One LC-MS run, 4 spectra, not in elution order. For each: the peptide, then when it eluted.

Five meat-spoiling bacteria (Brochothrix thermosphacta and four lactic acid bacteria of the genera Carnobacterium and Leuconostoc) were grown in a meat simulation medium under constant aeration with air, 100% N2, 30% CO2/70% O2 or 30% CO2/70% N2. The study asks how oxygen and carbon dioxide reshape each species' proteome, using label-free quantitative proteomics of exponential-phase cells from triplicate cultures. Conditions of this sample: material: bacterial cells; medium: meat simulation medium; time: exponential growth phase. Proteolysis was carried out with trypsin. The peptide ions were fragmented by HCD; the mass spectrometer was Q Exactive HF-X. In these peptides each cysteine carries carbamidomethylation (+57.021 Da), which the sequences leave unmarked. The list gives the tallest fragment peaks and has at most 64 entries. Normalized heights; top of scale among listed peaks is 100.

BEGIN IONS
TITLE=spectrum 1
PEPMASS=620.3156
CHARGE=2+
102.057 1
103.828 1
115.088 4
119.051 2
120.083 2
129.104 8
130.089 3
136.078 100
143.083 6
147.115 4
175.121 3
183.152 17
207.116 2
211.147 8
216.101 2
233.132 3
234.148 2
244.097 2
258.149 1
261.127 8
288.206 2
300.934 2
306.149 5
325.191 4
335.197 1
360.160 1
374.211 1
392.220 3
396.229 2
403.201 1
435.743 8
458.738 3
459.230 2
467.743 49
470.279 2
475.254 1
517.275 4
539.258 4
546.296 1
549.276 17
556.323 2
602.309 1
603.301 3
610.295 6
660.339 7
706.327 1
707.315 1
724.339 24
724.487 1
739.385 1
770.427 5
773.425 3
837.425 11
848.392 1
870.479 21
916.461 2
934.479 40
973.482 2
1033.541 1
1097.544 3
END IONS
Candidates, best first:
1. AAYPINAM(ox)GTSK, probability 99%
Peak identities: y1 +K 147.12 | y2 +S 234.15 | y3 +T 335.20 | y4 +G 392.22 | y5 +M(ox) 539.26 | y6 +A 610.30 | y7 +N 724.34 | y8 +I 837.43 | y9 +P 934.48 | y9++ 467.74 | y10 +Y 1097.54 | y10++ 549.28 | b2 +AA 143.08 | b3 +Y 306.15 | b4 +P 403.20 | y1-H2O 129.10 | y1-NH3 130.09 | y4-H2O 374.21 | y5-CH4SO 475.25 | y6-CH4SO 546.30 | y7-CH4SO 660.34 | y7-H2O 706.33 | y7-NH3 707.32 | y8-CH4SO 773.43 | y9-CH4SO 870.48 | y9-H2O 916.46 | y9-CH4SO++ 435.74 | y9-H2O++ 458.74 | y9-NH3++ 459.23 | y10-CH4SO 1033.54 | y10-CH4SO++ 517.28 | a2 115.09 | internal PI-CO 183.15 | internal PI 211.15 | internal YP-CO 233.13 | internal YP 261.13 | internal PIN 325.19 | internal PINA 396.23 | imm Y 136.08
Recorded at 32.0 min

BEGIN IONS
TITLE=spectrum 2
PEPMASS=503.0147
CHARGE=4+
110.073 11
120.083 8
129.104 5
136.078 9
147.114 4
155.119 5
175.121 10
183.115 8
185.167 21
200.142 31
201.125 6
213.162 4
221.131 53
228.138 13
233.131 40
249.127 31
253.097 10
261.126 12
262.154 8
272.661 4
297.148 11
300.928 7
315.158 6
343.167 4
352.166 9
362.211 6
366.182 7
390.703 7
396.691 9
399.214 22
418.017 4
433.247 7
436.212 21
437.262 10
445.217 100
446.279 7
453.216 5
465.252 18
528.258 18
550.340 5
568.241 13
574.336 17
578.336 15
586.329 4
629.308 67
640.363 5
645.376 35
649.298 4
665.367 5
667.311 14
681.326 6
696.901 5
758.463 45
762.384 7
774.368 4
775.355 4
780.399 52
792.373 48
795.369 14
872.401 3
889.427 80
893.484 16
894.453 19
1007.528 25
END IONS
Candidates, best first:
1. IVDHISDINLPYTEHSR, probability 99%
Peak identities: y1 +R 175.12 | y2 +S 262.15 | y3 +H 399.21 | y4 +E 528.26 | y5 +T 629.31 | y5++ 315.16 | y6 +Y 792.37 | y6++ 396.69 | y7 +P 889.43 | y7++ 445.22 | y7+++ 297.15 | b2 +IV 213.16 | b4 +DH 465.25 | b4++ 233.13 | b5 +I 578.34 | b6 +S 665.37 | b7 +D 780.40 | b7++ 390.70 | b8 +I 893.48 | b9 +N 1007.53 | y6-H2O 774.37 | y7-NH3 872.40 | y7-H2O++ 436.21 | b7-H2O 762.38 | a2 185.17 | a5 550.34 | internal IS-H2O 183.12 | internal IN-CO 200.14 | internal IS 201.13 | internal IN 228.14 | internal DH 253.10 | internal PY 261.13 | internal DIN 343.17 | internal VDH 352.17 | internal DHI 366.18 | internal DHIS 453.22 | imm H 110.07 | imm Y 136.08
Likely also present: TFLAQSLAR, charge 2, m/z 503.79; its peaks: b2 249.13 | b3 362.21 | b4 433.25 | y4 446.28 | y5 574.34 | y6 645.38 | y7 758.46
Recorded at 44.6 min

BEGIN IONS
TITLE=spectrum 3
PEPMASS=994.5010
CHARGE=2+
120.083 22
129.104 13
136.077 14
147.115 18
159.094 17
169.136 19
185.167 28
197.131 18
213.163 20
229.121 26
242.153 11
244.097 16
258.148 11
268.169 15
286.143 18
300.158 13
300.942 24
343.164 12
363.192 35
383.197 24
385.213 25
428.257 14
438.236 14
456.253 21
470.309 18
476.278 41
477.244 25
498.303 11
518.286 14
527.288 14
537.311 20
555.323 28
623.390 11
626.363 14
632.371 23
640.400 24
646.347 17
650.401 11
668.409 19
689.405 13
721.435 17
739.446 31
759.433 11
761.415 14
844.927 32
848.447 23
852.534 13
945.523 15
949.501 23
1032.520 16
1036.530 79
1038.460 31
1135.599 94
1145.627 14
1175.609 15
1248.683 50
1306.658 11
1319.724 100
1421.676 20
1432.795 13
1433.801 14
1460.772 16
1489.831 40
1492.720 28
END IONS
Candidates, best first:
1. IDAPVADMTEWIQLEEK, probability 99%
Peak identities: y1 +K 147.12 | y4 +LEE 518.29 | y5 +Q 646.35 | y6 +I 759.43 | y7 +W 945.52 | y9 +TE 1175.61 | y10 +M 1306.66 | y11 +D 1421.68 | y12 +A 1492.72 | y14++ +PV 844.93 | b2 +ID 229.12 | b3 +A 300.16 | y1-H2O 129.10 | y2-H2O 258.15 | imm W 159.09
Recorded at 62.2 min

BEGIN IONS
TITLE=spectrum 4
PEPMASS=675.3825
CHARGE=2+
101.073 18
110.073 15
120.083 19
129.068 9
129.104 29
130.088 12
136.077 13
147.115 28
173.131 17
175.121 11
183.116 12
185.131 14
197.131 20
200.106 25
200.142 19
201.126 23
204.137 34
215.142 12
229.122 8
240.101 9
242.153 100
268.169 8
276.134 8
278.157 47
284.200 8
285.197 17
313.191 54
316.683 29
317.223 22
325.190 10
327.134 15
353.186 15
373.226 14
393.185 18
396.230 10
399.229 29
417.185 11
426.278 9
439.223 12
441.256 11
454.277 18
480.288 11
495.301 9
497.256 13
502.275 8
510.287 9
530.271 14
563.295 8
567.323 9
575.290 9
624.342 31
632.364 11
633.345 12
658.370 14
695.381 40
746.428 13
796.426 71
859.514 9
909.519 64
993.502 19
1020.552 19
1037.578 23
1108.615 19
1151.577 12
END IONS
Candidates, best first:
1. GALAQLTAGSYLGK, probability 99%
Peak identities: y1 +K 147.12 | y2 +G 204.14 | y3 +L 317.22 | y4 +Y 480.29 | y5 +S 567.32 | y6 +G 624.34 | y7 +A 695.38 | y8 +T 796.43 | y9 +L 909.52 | y10 +Q 1037.58 | y11 +A 1108.62 | b2 +GA 129.07 | b3 +L 242.15 | b4 +A 313.19 | b5 +Q 441.26 | y1-H2O 129.10 | y1-NH3 130.09 | y10-NH3 1020.55 | y10-H2O++ 510.29 | a2 101.07 | a4 285.20 | internal AL 185.13 | internal LT-H2O 197.13 | internal AQ 200.11 | internal LT 215.14 | internal LAQL 426.28 | imm Y 136.08
Recorded at 50.3 min